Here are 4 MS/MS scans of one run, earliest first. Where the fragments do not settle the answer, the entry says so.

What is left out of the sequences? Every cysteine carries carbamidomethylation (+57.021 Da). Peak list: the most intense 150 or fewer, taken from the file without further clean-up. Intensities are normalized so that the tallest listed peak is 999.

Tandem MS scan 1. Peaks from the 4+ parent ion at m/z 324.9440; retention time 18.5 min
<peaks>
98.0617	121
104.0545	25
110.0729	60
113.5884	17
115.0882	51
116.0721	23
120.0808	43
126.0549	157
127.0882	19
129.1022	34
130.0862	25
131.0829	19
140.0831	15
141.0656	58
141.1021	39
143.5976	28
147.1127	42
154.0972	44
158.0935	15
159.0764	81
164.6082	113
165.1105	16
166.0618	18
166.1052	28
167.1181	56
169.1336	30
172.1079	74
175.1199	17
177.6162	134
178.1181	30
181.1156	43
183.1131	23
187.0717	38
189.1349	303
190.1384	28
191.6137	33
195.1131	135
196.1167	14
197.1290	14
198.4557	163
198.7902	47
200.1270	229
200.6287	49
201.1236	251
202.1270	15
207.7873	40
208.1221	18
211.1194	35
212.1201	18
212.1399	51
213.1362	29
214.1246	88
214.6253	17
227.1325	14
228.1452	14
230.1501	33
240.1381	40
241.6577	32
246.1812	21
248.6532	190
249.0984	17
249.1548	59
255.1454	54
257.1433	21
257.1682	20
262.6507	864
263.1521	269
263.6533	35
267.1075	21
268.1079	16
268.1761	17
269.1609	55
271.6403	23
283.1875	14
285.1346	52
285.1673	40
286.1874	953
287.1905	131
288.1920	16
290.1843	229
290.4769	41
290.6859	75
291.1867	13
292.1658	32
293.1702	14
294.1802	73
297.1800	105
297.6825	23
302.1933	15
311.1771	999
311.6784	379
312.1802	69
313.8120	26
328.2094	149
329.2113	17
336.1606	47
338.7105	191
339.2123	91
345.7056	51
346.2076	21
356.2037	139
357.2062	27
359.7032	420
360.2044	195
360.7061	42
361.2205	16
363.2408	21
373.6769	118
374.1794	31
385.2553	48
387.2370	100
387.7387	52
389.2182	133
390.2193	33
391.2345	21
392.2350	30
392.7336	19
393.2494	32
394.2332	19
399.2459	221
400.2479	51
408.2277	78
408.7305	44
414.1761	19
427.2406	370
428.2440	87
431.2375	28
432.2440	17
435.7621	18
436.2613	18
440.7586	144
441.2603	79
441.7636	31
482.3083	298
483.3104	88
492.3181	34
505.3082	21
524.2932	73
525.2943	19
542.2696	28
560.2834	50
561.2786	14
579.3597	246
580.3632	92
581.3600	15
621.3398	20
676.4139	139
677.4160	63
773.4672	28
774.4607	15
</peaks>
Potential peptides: {"GR(+14.02)GAAPPPPPVPR(+14.02)": "85%"}
Theoretical neutral mass: 1295.7462 Da
Intensity explained: 68%
Backbone bonds with an ion: 11 of 12
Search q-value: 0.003
Protein match: KH domain-containing, RNA-binding, signal transduction-associated protein 1 (KHDRBS1, Q07666)
Taxon: Homo sapiens
Measured neutral mass: 1295.747 Da
Order not shown by the fragments: G1-R2
Fragment ions:
* 311.1771 = b(7)^2+
* 286.1874 = y(2)
* 262.6507 = b(6)^2+
* 359.7032 = b(8)^2+
* 311.6784 = b(7)^2+ isotope
* 427.2406 = b(5)
* 189.1349 = y(1)
* 482.3083 = y(4)
* 263.1521 = b(6)^2+ isotope
* 579.3597 = y(5)
* 290.1843 = y(5)^2+
* 399.2459 = a(5)
* 360.2044 = b(8)^2+ isotope
* 338.7105 = y(6)^2+
* 328.2094 = a(4)
* 676.4139 = y(6)
* 356.2037 = b(4)
* 195.1131 = PP internal
* 389.2182 = PPPP internal
* 287.1905 = y(2) isotope
* 387.2370 = y(7)^2+
* 580.3632 = y(5) isotope
* 339.2123 = y(6)^2+ isotope
* 214.1246 = b(5)^2+
* 483.3104 = y(4) isotope
* 428.2440 = b(5) isotope
* 408.2277 = b(9)^2+
* 290.6859 = y(5)^2+ isotope
* 172.1079 = y(1)-17
* 524.2932 = b(6)
* 294.1802 = PPV internal
* 312.1802 = b(7)^2+ 2nd isotope
* 677.4160 = y(6) isotope
* 167.1181 = PP-28 internal
* 269.1609 = y(2)-17
* 387.7387 = y(7)^2+ isotope
* 400.2479 = a(5) isotope
* 385.2553 = y(3)
* 408.7305 = b(9)^2+ isotope
* 360.7061 = b(8)^2+ 2nd isotope
* 285.1673 = b(3)
* 263.6533 = b(6)^2+ 2nd isotope
* 211.1194 = b(2)-17
* 390.2193 = PPPP internal isotope
* 241.6577 = y(4)^2+
* 292.1658 = PPP internal
* 169.1336 = PV-28 internal
* 773.4672 = y(7)
* 190.1384 = y(1) isotope
* 143.5976 = y(2)^2+
* 357.2062 = b(4) isotope
* 391.2345 = PPPV internal
* 525.2943 = b(6) isotope
* 436.2613 = y(8)^2+ isotope
* 435.7621 = y(8)^2+
* 268.1761 = y(2)-18
* 329.2113 = a(4) isotope
* 214.6253 = b(5)^2+ isotope
* 288.1920 = y(2) 2nd isotope
* 196.1167 = PP internal isotope
* 228.1452 = b(2)
* 197.1290 = PV internal
* 293.1702 = PPP internal isotope
* 291.1867 = y(5)^2+ 2nd isotope

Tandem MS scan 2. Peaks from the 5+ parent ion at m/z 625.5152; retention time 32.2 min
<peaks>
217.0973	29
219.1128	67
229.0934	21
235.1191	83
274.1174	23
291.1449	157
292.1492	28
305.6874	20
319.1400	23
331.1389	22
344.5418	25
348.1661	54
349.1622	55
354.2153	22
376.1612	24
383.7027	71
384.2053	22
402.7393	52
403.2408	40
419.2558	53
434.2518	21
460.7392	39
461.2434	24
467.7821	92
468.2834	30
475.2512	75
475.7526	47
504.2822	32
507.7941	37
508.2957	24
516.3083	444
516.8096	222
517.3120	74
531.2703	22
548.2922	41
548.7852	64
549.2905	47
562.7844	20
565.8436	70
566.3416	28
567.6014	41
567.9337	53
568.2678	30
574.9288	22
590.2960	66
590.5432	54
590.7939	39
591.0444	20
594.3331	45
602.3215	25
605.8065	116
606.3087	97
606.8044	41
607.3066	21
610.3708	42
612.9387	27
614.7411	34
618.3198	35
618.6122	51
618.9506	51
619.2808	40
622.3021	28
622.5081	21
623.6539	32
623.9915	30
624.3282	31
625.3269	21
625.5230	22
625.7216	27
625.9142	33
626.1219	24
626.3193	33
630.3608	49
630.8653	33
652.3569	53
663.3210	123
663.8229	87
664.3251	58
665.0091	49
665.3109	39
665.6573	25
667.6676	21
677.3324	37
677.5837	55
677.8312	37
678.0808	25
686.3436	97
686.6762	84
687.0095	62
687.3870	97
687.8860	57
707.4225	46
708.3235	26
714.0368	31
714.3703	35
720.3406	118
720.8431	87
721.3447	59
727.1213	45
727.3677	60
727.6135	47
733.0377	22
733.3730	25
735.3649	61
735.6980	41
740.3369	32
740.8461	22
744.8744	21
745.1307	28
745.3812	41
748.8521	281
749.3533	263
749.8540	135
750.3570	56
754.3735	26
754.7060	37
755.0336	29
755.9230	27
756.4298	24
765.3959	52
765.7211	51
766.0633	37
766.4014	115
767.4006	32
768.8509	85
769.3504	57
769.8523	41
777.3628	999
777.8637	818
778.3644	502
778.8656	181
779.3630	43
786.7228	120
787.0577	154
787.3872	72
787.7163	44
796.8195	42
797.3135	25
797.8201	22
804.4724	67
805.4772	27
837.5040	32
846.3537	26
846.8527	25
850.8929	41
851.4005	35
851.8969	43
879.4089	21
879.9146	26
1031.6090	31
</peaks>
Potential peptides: {"FAAKPHNPGFGM(+15.99)GGPMHNEVPPPPNLR(+28.03)GR": "45%", "FAAKPHNPGFGMGGPM(+15.99)HNEVPPPPNLR(+28.03)GR": "35%"}
The site of the modification is ambiguous.
Measured neutral mass: 3122.540 Da
Fragment ions, assuming the first:
* 516.3083 = y(9)^2+
* 516.8096 = y(9)^2+ isotope
* 787.0577 = y(22)^3+ isotope
* 786.7228 = y(22)^3+
* 766.4014 = b(7)
* 687.3870 = y(12)^2+
* 686.3436 = y(19)^3+
* 467.7821 = y(8)^2+
* 686.6762 = y(19)^3+ isotope
* 517.3120 = y(9)^2+ 2nd isotope
* 787.3872 = y(22)^3+ 2nd isotope
* 383.7027 = b(7)^2+
* 565.8436 = y(10)^2+
* 219.1128 = b(2)
* 687.0095 = y(19)^3+ 2nd isotope
* 735.3649 = y(20)^3+
* 687.8860 = y(12)^2+ isotope
* 349.1622 = PHN internal
* 652.3569 = b(6)
* 419.2558 = y(7)^2+
* 630.3608 = y(11)^2+
* 787.7163 = y(22)^3+ 3rd isotope
* 735.6980 = y(20)^3+ isotope
* 460.7392 = b(9)^2+
* 754.7060 = y(21)^3+ isotope
* 507.7941 = y(9)-17^2+
* 618.3198 = y(17)^3+
* 630.8653 = y(11)^2+ isotope
* 837.5040 = y(7)
* 504.2822 = y(13)^3+
* 767.4006 = b(7) isotope
* 1031.6090 = y(9)
* 468.2834 = y(8)^2+ isotope
* 755.0336 = y(21)^3+ 2nd isotope
* 566.3416 = PNLR(+28.03)G internal
* 754.3735 = y(21)^3+
* 344.5418 = y(9)^3+
* 461.2434 = b(9)^2+ isotope
* 508.2957 = y(9)-17^2+ isotope
* 384.2053 = b(7)^2+ isotope
* 434.2518 = AKPH internal
* 562.7844 = b(11)^2+

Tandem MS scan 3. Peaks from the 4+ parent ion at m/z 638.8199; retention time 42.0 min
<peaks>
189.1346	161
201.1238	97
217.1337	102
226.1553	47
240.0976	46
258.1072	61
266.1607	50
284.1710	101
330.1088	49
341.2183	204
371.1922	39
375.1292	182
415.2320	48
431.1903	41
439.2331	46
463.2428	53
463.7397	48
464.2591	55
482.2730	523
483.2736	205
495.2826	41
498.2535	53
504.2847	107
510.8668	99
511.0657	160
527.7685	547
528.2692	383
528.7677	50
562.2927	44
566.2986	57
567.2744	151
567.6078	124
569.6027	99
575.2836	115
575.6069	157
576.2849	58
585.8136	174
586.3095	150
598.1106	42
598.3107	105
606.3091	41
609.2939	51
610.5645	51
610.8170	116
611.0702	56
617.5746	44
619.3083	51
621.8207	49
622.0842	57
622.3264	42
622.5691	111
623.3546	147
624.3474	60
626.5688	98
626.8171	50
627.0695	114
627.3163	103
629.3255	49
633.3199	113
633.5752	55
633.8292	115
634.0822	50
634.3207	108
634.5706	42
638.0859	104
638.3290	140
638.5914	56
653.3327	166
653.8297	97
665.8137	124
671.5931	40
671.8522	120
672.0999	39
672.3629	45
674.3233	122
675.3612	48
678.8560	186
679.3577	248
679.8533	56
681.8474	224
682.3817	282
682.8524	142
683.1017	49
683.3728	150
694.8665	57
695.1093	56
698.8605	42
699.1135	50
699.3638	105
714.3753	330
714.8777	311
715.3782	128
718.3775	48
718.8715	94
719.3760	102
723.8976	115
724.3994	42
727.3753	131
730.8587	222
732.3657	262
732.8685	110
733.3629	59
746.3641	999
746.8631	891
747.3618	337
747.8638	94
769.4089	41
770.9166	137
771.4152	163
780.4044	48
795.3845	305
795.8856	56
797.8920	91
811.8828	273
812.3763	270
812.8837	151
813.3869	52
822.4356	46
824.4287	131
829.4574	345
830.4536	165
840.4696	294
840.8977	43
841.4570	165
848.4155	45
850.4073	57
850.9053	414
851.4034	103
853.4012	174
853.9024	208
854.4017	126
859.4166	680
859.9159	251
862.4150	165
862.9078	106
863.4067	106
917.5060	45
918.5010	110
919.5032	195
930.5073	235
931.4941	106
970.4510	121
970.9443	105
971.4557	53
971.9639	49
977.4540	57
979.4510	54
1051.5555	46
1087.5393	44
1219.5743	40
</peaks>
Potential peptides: {"GRGR(+28.03)GQGNWGPPGGEMTFSIPTHK": "20%", "GR(+28.03)GRGQGNWGPPGGEMTFSIPTHK": "20%"}
The site of the modification is ambiguous.
Measured neutral mass: 2551.250 Da
Fragment ions, assuming the first:
* 746.3641 = b(15)^2+
* 746.8631 = b(15)^2+ isotope
* 527.7685 = b(10)^2+
* 482.2730 = y(4)
* 528.2692 = b(10)^2+ isotope
* 829.4574 = y(7)
* 747.3618 = b(15)^2+ 2nd isotope
* 682.3817 = y(6)
* 811.8828 = b(16)^2+
* 930.5073 = y(8)
* 681.8474 = b(14)^2+
* 853.9024 = b(17)-17^2+
* 483.2736 = y(4) isotope
* 853.4012 = b(17)-18^2+
* 653.3327 = b(13)^2+
* 862.4150 = b(17)^2+
* 830.4536 = y(7) isotope
* 854.4017 = b(17)-17^2+ isotope
* 970.4510 = b(19)-18^2+
* 575.2836 = b(17)^3+
* 970.9443 = b(19)-18^2+ isotope
* 284.1710 = y(2)
* 653.8297 = b(13)^2+ isotope
* 747.8638 = b(15)^2+ 3rd isotope
* 464.2591 = y(4)-18
* 979.4510 = b(19)^2+
* 619.3083 = y(17)^3+
* 528.7677 = b(10)^2+ 2nd isotope
* 266.1607 = y(2)-18
* 415.2320 = y(7)^2+
* 634.5706 = precursor-17^4+
* 495.2826 = b(5)-17

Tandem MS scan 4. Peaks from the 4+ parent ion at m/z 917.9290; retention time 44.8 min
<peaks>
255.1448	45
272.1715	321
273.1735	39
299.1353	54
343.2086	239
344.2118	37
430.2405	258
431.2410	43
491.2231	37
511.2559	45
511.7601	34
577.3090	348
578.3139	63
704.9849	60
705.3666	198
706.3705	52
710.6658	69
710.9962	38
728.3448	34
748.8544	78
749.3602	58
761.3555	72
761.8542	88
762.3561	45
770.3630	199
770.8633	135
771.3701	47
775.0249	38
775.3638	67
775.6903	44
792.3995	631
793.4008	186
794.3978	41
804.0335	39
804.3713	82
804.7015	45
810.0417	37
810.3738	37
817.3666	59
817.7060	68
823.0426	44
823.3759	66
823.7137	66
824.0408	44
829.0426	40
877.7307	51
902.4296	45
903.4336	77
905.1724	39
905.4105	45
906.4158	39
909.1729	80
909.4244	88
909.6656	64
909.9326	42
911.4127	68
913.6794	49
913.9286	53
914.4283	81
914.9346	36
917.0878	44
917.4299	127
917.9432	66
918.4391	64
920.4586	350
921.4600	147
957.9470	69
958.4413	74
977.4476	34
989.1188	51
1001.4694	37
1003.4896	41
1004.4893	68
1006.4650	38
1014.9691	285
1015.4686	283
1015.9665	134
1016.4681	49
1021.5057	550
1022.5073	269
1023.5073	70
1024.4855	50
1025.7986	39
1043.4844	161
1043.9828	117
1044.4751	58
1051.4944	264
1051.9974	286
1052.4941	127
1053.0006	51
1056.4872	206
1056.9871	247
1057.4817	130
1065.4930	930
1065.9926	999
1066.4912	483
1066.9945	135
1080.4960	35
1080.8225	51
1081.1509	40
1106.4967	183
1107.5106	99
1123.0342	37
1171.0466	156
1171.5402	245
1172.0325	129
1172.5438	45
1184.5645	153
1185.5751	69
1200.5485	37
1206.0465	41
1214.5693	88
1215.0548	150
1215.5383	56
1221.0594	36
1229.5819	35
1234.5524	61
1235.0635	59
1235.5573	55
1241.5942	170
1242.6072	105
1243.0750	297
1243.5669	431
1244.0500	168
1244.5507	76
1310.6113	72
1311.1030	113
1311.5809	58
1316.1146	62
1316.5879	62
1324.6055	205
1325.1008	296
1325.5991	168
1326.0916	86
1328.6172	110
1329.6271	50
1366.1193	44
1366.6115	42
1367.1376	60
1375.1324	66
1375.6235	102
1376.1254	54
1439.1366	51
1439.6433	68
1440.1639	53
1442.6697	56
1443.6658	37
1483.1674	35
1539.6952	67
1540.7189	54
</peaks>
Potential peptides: {"GPANGFRGGYDGYR(+28.03)PSFSNTPNSGYTQSQFSAPR": "60%", "GPANGFR(+28.03)GGYDGYRPSFSNTPNSGYTQSQFSAPR": "20%"}
The site of the modification is ambiguous.
Measured neutral mass: 3667.687 Da
Fragment ions, assuming the first:
* 1065.9926 = b(20)^2+ isotope
* 1065.4930 = b(20)^2+
* 792.3995 = y(7)
* 1021.5057 = y(9)
* 1066.4912 = b(20)^2+ 2nd isotope
* 1243.5669 = b(24)^2+ isotope
* 920.4586 = y(8)
* 577.3090 = y(5)
* 272.1715 = y(2)
* 1243.0750 = b(24)^2+
* 1325.1008 = b(25)^2+ isotope
* 1014.9691 = b(19)^2+
* 1015.4686 = b(19)^2+ isotope
* 1022.5073 = y(9) isotope
* 430.2405 = y(4)
* 1056.9871 = b(20)-18^2+ isotope
* 1171.5402 = b(22)^2+ isotope
* 343.2086 = y(3)
* 1056.4872 = b(20)-18^2+
* 1324.6055 = b(25)^2+
* 770.3630 = y(14)^2+
* 705.3666 = y(6)
* 793.4008 = y(7) isotope
* 1241.5942 = y(11)
* 1325.5991 = b(25)^2+ 2nd isotope
* 1171.0466 = b(22)^2+
* 1184.5645 = y(10)
* 921.4600 = y(8) isotope
* 770.8633 = y(14)^2+ isotope
* 1066.9945 = b(20)^2+ 3rd isotope
* 1015.9665 = b(19)^2+ 2nd isotope
* 1057.4817 = b(20)-18^2+ 2nd isotope
* 1172.0325 = b(22)^2+ 2nd isotope
* 1328.6172 = y(12)
* 1242.6072 = y(11) isotope
* 1375.6235 = b(26)^2+ isotope
* 761.8542 = y(14)-17^2+
* 1214.5693 = b(23)^2+
* 1326.0916 = b(25)^2+ 3rd isotope
* 914.4283 = b(17)^2+
* 748.8544 = b(14)^2+
* 903.4336 = y(8)-17
* 958.4413 = b(18)^2+ isotope
* 1310.6113 = y(12)-18
* 761.3555 = y(14)-18^2+
* 1023.5073 = y(9) 2nd isotope
* 1185.5751 = y(10) isotope
* 957.9470 = b(18)^2+
* 710.6658 = b(20)^3+
* 1004.4893 = y(9)-17
* 1439.6433 = b(27)^2+ isotope
* 775.3638 = y(7)-17
* 1539.6952 = y(14)
* 1375.1324 = b(26)^2+
* 578.3139 = y(5) isotope
* 1234.5524 = b(24)-17^2+
* 1235.0635 = b(24)-17^2+ isotope
* 1311.5809 = y(12)-17
* 749.3602 = b(14)^2+ isotope
* 1442.6697 = y(13)
* 1235.5573 = b(24)-17^2+ 2nd isotope
* 299.1353 = PNS internal
* 1376.1254 = b(26)^2+ 2nd isotope
* 913.9286 = precursor-17^4+ isotope
* 706.3705 = y(6) isotope
* 1439.1366 = b(27)^2+
* 1080.8225 = b(30)^3+ isotope
* 1329.6271 = y(12) isotope
* 913.6794 = precursor-17^4+
* 1016.4681 = b(19)^2+ 3rd isotope
* 771.3701 = y(14)^2+ 2nd isotope
* 762.3561 = y(14)-17^2+ isotope
* 255.1448 = y(2)-17
* 1172.5438 = b(22)^2+ 3rd isotope
* 511.2559 = y(9)^2+
* 1366.1193 = b(26)-18^2+
* 431.2410 = y(4) isotope
* 1366.6115 = b(26)-18^2+ isotope
* 794.3978 = y(7) 2nd isotope
* 1003.4896 = y(9)-18
* 1081.1509 = b(30)^3+ 2nd isotope
* 829.0426 = b(24)^3+
* 273.1735 = y(2) isotope
* 710.9962 = b(20)^3+ isotope
* 1006.4650 = b(19)-17^2+
* 344.2118 = y(3) isotope
* 810.0417 = b(23)^3+
* 1443.6658 = y(13) isotope
* 491.2231 = QSQF internal
* 810.3738 = b(23)^3+ isotope
* 914.9346 = b(17)^2+ isotope
* 1080.4960 = b(30)^3+
* 511.7601 = y(9)^2+ isotope
* 977.4476 = b(10)

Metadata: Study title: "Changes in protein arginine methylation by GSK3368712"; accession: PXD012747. The specimen is from Homo sapiens. Proteins were proteolysed with trypsin. These are HCD spectra.